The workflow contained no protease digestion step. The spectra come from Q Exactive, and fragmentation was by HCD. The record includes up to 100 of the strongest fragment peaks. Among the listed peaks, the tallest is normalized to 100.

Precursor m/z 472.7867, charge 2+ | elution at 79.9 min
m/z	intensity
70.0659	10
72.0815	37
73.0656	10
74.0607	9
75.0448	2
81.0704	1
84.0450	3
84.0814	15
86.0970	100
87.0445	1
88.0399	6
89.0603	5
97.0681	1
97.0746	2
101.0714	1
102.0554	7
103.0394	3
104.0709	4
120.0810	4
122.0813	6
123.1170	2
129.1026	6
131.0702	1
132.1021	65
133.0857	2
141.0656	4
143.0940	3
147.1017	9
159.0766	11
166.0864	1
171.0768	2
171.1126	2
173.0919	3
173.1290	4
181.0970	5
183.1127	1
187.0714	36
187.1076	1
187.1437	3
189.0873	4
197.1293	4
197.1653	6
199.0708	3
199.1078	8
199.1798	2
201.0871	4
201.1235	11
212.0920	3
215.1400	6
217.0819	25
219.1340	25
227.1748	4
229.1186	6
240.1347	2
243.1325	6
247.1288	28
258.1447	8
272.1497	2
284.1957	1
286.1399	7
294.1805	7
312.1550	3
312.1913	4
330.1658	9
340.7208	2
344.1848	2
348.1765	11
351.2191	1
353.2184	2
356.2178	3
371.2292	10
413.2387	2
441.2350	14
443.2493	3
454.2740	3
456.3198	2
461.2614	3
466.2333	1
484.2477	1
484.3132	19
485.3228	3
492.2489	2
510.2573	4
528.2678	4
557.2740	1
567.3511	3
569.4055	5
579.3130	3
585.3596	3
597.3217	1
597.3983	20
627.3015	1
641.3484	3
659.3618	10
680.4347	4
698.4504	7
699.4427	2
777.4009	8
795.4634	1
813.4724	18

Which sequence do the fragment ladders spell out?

The neutral mass of the precursor (m/z 472.7867, 2+) is 943.559 Da.

Take water plus a proton (19.018) as the start and read the y series from the C-terminus:
y1 132.1021: +113.0843 = L/I
y2 247.1288: +115.0267 = D
y3 348.1765: +101.0477 = T
y4 461.2614: +113.0849 = L/I
The whole peptide (MH+) lies 483.30 above the last y ion, matching a stretch of undetermined residues

With a proton (1.007) as the starting point, the b ladder from the N-terminus reads:
b2 258.1447: +257.1374 = a mass that would fit E + K, or R + T
b3 371.2292: +113.0845 = L/I
b4 484.3132: +113.0840 = L/I
b5 597.3983: +113.0851 = L/I
b6 698.4504: +101.0521 = T
b7 813.4724: +115.0220 = D
Gap between the last b ion and the whole peptide (MH+, less water): 113.08 = L/I

The steps fix [gap 257.1374]LLLTDL, where a mass stands for residues that they leave open. Any L could be I.

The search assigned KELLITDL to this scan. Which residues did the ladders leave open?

257.1374 Da is KE, whose residues add up to 257.138.
The peptide's calculated mass is 943.559 Da.

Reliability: high, 98%
Matched peaks: 74.0607 (imm T); 84.0450 (imm E-H2O); 84.0814 (imm K-NH3); 86.0970 (imm L/I); 88.0399 (imm D); 102.0554 (imm E); 132.1021 (y1); 187.1437 (int(IT-CO)); 189.0873 (int(TD-CO)); 197.1293 (int(IT-H2O)); 199.0708 (int(TD-H2O)); 199.1798 (int(LL-CO)); 215.1400 (int(IT)); 217.0819 (int(TD)); 227.1748 (int(LL)); 229.1186 (y2-H2O); 240.1347 (b2-H2O); 243.1325 (int(EL)); 247.1288 (y2); 258.1447 (b2); 330.1658 (y3-H2O); 340.7208 (b6-H2O^2+); 348.1765 (y3); 353.2184 (b3-H2O); 356.2178 (int(ELL)); 371.2292 (b3); 443.2493 (y4-H2O); 456.3198 (a4); 461.2614 (y4); 484.3132 (b4); 569.4055 (a5); 597.3983 (b5); 680.4347 (b6-H2O); 698.4504 (b6); 795.4634 (b7-H2O); 813.4724 (b7)